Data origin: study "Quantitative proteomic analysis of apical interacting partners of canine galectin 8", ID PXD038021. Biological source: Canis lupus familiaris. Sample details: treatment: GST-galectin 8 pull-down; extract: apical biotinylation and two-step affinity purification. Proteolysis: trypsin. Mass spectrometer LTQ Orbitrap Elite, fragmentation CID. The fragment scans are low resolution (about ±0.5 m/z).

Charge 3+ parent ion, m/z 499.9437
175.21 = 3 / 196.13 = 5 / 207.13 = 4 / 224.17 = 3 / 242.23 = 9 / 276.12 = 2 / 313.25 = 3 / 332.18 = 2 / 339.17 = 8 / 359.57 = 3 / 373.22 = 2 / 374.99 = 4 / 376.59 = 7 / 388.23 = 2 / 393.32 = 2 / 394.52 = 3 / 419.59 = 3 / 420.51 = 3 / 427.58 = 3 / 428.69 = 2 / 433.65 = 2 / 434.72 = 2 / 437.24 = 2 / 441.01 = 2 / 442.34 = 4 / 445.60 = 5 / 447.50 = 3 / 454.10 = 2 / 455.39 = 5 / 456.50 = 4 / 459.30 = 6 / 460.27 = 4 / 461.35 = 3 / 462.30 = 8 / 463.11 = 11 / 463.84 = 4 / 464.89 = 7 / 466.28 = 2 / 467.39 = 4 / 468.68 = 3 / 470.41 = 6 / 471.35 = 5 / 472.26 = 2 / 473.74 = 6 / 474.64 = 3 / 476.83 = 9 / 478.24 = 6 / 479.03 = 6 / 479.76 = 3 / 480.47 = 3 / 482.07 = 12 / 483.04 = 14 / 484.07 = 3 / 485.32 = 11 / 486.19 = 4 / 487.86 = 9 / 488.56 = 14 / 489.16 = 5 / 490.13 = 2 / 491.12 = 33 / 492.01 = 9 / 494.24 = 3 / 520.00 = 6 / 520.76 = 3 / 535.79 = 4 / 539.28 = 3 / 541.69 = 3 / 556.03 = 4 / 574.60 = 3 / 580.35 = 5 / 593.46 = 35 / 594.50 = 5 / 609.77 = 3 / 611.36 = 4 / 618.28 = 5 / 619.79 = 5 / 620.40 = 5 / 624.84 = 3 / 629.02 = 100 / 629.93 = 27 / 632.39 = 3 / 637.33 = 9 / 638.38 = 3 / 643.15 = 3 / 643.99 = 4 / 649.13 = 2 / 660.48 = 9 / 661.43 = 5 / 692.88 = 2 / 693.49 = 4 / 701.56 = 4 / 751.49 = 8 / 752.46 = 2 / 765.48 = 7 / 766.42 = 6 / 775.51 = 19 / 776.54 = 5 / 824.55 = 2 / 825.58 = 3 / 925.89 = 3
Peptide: LKAFLSSPEHVNR
Confidence in the match: favoured
Alternatives: LKAYLASPEHVNR, outside chance
Different peptides fit this precursor.
Fragment ions (top candidate): 175.21 y1, 242.23 b2, 313.25 b3, 388.23 y3, 462.30 y12^3, 463.11 y8^2, 593.46 y10^2, 629.02 y11^2, 637.33 y5-NH3, 638.38 y5-NH3 13C, 660.48 b6, 661.43 b6 13C, 751.49 y6, 752.46 y6 13C